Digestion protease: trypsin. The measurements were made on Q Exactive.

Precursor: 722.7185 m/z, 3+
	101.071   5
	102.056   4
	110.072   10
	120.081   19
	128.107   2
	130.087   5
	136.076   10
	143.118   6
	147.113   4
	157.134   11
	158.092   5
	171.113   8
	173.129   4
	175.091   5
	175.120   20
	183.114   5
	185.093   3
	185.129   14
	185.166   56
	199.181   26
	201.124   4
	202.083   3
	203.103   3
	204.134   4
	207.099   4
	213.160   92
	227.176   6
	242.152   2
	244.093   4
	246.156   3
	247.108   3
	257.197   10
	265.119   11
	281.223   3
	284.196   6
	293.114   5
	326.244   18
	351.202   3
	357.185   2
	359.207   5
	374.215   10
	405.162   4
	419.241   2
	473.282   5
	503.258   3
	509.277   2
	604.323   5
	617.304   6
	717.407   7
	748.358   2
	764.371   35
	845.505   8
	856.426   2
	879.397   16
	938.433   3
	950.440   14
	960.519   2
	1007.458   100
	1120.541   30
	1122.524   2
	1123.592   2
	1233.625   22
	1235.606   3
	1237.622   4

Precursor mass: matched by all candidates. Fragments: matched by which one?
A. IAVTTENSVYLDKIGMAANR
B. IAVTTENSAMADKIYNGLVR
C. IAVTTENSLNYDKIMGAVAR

Answer: C, IAVTTENSLNYDKIMGAVAR. Matching b and y ions: 3 for A, 3 for B and 10 for C.

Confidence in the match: 99%
Annotation: imm(E) = 102.06, imm(Y) = 136.08, a2 = 157.13, y1-NH3 = 158.09, y1 = 175.12, b2 = 185.13, y2 = 246.16, b3 = 284.20, y7^2 = 359.21, y5 = 473.28, y6 = 604.32, y7 = 717.41, y8 = 845.51, y10 = 1123.59
Probably mixed in: IVLIGADFNEQAR/2 at m/z 723.39, with b2 = 213.16, b3 = 326.24, y3 = 374.22, y4 = 503.26, y5 = 617.30, y6 = 764.37, y7 = 879.40, y9 = 1007.46, y10 = 1120.54, y11 = 1233.63